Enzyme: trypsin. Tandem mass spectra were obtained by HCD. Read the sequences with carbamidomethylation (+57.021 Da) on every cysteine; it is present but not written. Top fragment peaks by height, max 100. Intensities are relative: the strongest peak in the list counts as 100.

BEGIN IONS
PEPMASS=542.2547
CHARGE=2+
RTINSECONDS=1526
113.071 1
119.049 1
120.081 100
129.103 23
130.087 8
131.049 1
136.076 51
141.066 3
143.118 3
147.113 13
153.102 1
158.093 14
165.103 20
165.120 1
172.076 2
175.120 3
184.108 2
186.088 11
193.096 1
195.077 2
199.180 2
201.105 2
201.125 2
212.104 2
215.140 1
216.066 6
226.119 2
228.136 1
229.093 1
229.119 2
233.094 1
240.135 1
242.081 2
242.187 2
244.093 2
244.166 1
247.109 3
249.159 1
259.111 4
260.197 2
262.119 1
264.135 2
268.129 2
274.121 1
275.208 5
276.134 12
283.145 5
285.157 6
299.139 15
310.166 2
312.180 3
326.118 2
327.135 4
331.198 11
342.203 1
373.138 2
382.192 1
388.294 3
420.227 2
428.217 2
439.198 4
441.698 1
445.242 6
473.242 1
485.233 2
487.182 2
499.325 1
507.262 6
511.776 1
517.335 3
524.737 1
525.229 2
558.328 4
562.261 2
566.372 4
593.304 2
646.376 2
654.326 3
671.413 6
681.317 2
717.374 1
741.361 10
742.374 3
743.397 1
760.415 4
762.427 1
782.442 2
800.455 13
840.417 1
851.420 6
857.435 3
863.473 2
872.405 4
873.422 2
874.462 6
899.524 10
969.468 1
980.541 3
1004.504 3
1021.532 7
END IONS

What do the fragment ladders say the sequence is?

Since the precursor at m/z 542.2547 has charge 2+, its neutral mass is 1082.495 Da.

In the y series, reading runs from the C-terminus and begins at water plus a proton (19.018):
y1 147.113: +128.095 = K
y2 260.197: +113.084 = L/I
y3 420.227: +160.030 = C(+57.02)
y4 507.262: +87.035 = S
y5 654.326: +147.064 = F
y6 741.361: +87.035 = S
y7 872.405: +131.044 = M
y8 969.468: +97.063 = P
Delta mass, final y ion to intact peptide (MH+): 114.03 = N

For the matched peptide, NPMSFSCIK, the calculated mass is 1082.489 Da. Caveat: nothing in these steps tells L from I.

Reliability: 99%
What each peak is:
- 120.08: imm(F)
- 129.10: y1-H2O
- 130.09: y1-NH3
- 147.11: y1
- 184.11: a2
- 195.08: b2-NH3
- 212.10: b2
- 242.19: y2-H2O
- 260.20: y2
- 326.12: b3-NH3
- 420.23: y3
- 485.23: y8^2
- 507.26: y4
- 654.33: y5
- 741.36: y6
- 872.41: y7
- 969.47: y8
Looks chimeric with: FQYYFNNEEIKK [z=3] - y2 275.21, b2 276.13, y3 388.29, b3 439.20, y4 517.34, y5 646.38, y7 874.46, y8 1021.53